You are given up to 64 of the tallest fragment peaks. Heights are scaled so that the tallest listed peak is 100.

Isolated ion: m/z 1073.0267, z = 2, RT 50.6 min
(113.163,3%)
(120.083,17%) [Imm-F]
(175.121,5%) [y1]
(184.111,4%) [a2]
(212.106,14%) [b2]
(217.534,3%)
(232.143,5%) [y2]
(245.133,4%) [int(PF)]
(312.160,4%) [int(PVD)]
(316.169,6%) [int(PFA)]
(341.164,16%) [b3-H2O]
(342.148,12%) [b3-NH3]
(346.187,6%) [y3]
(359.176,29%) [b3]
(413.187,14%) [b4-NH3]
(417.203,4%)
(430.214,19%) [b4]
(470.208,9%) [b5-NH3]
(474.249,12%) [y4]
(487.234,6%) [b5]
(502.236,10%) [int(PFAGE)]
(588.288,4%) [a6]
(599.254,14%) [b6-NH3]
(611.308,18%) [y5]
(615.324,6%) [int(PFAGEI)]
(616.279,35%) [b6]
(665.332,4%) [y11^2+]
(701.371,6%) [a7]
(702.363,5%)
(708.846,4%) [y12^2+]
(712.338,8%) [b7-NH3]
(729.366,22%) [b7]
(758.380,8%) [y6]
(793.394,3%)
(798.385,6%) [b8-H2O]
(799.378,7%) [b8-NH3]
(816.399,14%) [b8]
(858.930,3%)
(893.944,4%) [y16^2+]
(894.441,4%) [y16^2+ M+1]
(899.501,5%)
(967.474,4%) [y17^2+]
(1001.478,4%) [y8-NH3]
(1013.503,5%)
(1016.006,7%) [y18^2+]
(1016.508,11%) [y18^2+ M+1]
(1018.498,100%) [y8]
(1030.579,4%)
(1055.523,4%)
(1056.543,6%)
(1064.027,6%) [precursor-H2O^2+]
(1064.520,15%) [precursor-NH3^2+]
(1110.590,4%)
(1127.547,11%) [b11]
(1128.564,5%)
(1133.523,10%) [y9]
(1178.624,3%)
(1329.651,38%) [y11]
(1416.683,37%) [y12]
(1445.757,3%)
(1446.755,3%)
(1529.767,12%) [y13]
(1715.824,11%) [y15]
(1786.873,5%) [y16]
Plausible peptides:
1) NPFAGEISPVDPYFHQNGR, probability 99%
Precursor mass error: +14.6 ppm
Matched intensity: 91%
Bond coverage: 16 of 18
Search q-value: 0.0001
Observed mass: 2144.039 Da
Residues the ladder does not order: P9-V10, P12-Y13

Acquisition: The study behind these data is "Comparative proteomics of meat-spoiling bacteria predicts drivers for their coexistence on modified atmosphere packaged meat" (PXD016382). Sample details: material: bacterial cells; medium: meat simulation medium; time: exponential growth phase. Cleaved with trypsin. For these measurements the instrument was Q Exactive HF-X and fragmentation was done by HCD.